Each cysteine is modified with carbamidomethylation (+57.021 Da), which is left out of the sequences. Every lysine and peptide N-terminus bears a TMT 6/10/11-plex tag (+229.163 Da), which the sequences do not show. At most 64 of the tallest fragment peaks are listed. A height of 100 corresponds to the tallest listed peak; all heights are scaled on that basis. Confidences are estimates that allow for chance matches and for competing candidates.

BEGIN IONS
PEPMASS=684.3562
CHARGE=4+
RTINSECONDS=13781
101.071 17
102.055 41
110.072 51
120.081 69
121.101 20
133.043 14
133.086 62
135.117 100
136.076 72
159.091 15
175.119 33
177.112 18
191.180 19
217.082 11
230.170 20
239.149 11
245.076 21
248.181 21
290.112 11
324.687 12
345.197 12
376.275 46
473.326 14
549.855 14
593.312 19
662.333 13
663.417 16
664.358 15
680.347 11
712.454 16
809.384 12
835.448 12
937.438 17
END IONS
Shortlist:
1. DFTSEQIDEILQNHTEIVFAR (high, 90%)
Modified residues: only the fixed ones | Share of listed intensity explained: 39% | Bonds covered: 7 of 20 | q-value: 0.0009 | Organism: Mus musculus | Precursor neutral mass: 2733.396 Da | Residues whose order the peaks leave open: F2-T3, I7-I10, L11-A20
Fragment matches: immonium Q = 101.071 | immonium E = 102.055 | immonium H = 110.072 | immonium F = 120.081 | y1 = 175.119 | intact tag = 230.170 | b1 = 345.197 | b3 = 593.312 | b4-H2O = 662.333 | y11²⁺ = 664.358 | b4 = 680.347 | b5 = 809.384 | b6 = 937.438

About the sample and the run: The sample was prepared from Mus musculus. Sample details: method: TMT labelled, phosphopeptide enrichment, LC-MS/MS. For digestion, trypsin was used. How were the ions fragmented? By HCD.